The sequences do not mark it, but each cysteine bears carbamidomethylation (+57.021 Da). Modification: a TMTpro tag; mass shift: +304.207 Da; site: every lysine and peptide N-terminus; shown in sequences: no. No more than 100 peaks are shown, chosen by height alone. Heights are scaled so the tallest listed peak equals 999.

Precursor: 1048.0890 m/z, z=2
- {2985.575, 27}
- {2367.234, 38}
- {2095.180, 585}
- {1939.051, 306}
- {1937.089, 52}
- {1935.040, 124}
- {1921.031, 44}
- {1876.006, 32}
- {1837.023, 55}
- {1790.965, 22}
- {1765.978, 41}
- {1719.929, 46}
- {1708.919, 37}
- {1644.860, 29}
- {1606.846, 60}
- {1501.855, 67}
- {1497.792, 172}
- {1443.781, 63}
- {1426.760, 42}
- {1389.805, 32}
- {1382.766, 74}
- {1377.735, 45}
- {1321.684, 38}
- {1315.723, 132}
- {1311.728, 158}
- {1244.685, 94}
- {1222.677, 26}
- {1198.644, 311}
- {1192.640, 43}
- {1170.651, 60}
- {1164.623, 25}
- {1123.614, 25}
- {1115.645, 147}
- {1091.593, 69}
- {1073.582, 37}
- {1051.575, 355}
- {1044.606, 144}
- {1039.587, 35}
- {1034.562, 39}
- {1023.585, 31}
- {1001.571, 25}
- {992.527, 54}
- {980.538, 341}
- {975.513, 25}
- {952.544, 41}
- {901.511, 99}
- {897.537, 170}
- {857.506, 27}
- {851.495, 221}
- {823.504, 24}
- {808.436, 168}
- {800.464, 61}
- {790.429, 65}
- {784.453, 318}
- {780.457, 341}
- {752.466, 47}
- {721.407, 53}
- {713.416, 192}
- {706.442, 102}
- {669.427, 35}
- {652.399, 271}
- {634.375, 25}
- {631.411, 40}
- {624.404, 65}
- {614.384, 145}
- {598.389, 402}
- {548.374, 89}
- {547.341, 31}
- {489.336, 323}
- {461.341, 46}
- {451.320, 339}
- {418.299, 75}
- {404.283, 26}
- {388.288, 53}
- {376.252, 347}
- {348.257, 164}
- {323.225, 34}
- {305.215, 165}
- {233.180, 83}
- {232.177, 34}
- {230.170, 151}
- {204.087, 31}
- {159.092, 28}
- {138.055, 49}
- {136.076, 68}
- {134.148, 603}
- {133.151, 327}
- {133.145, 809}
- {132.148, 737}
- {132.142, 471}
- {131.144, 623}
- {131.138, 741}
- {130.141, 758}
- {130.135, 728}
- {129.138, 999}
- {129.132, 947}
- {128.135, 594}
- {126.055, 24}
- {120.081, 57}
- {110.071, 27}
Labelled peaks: y(1) +K 451.32, y(2) +F 598.39, y(3) +D 713.42, y(4) +A 784.45, y(5) +I 897.54, y(6) +F 1044.61, y(7) +A 1115.65, y(8) +E 1244.69, y(9) +A 1315.72, y(10) +Q 1443.78, y(11) +Y 1606.85, y(12) +L 1719.93, b(1) +A 376.25, b(2) +L 489.34, b(3) +Y 652.40, b(4) +Q 780.46, b(5) +A 851.50, b(6) +E 980.54, b(7) +A 1051.58, b(8) +F 1198.64, b(9) +I 1311.73, b(10) +A 1382.77, b(11) +D 1497.79, b(12) +F 1644.86, y(10)-NH3 1426.76, a(1) 348.26, a(2) 461.34, a(3) 624.40, a(4) 752.47, a(5) 823.50, a(6) 952.54, a(7) 1023.59, a(8) 1170.65, precursor 2095.18, imm(F) 120.08, imm(Y) 136.08, whole tag 305.22, reporter 128.14, reporter 129.13, reporter 129.14, reporter 130.14, reporter 130.14, reporter 131.14, reporter 131.14, reporter 132.14, reporter 132.15, reporter 133.15, reporter 133.15, reporter 134.15
First choice: ALYQAEAFIADFK - 99%
Mods: only the fixed ones | Elemental formula: C87[13C]14H153N17[15N]4O26 | Calculated monoisotopic mass: 2094.1647 Da | Precursor error: -0.6 ppm | Share of listed intensity explained: 84% | Bond coverage: 12 of 12 | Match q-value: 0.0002 | Stretches of unproven order: none

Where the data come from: Sample species: Rattus norvegicus. Sample conditions: material: hippocampus; time: aged (70 weeks old at start); tmt mix: ethanol gavage and water gavage rats; fraction: 8. Peptides were produced with trypsin as the protease. The experiment used Q Exactive HF as its mass spectrometer.